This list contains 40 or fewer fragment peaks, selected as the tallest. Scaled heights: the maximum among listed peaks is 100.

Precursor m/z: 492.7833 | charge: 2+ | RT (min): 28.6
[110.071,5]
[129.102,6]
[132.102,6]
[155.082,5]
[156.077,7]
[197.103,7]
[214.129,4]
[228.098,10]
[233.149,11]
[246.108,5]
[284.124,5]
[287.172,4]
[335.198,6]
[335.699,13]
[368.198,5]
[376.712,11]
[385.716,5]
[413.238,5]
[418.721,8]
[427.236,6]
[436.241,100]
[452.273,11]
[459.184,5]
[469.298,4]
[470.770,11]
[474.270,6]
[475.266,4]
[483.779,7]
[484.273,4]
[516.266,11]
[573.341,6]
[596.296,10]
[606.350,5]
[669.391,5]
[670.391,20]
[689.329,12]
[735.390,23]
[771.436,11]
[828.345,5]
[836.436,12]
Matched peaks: 132.10 (y1) | 197.10 (b2-NH3) | 214.13 (b2) | 233.15 (y2) | 284.12 (internal-PGE) | 368.20 (b7-NH3^2) | 376.71 (b7^2) | 418.72 (b8-NH3^2) | 427.24 (b8^2) | 452.27 (b4-NH3) | 469.30 (b4) | 483.78 (precursor-H2O^2) | 484.27 (precursor-NH3^2) | 516.27 (y5) | 606.35 (b6-NH3) | 735.39 (b7-NH3) | 771.44 (y7) | 836.44 (b8-NH3)
Interpretation: GRVRPGETL
Assignment confidence: strong
Modified residues: none
Elemental formula: C41H73N15O13
Theoretical neutral mass: 983.5512 Da
Precursor mass error: +0.8 ppm
Intensity explained: 37%
Backbone bonds with an ion: 4 of 8
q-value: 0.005
Observed mass: 983.552 Da

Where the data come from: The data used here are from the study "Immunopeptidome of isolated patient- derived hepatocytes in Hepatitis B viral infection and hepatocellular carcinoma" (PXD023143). Sample organism: Homo sapiens. The study maps HLA class I peptides presented by primary hepatocytes isolated from liver tissue of patients with HBV infection and/or hepatocellular carcinoma, to find HBV-derived and tumour-associated antigen peptides for immunotherapy. Hepatocytes from tumour-free and tumour tissues were isolated without perfusion, HLA-I complexes were immunoprecipitated, and the eluted peptides were identified by LC-MS/MS. A protease was not used on the sample before the peptides were measured. MS2 spectra: HCD, acquired on Orbitrap Fusion Lumos.